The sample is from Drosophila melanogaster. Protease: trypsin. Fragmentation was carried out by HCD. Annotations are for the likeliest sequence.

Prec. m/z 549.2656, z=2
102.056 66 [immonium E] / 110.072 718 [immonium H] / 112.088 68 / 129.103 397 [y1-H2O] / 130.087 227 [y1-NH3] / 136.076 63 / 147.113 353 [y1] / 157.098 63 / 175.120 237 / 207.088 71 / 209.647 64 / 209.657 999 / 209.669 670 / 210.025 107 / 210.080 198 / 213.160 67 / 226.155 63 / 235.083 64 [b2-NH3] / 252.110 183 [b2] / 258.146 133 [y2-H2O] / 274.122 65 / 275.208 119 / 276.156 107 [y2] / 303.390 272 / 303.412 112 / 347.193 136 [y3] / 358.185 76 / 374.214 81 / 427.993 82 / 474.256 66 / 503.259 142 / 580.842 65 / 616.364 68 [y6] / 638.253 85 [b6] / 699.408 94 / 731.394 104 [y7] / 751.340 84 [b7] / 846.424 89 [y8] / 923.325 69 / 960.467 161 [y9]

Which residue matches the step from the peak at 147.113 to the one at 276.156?
The residue matching the gap of 129.043 is glutamate (E), residue mass 129.043.

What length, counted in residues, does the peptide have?
Length: 10 residues.

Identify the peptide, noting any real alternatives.
HNN[Deamidated]DVGLAEK, probability 99%

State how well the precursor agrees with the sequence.
m/z (calc) = 549.2647; error = +1.6 ppm.

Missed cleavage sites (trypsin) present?
None were missed.

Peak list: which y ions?
y1, y2, y3, y6, y7, y8 and y9.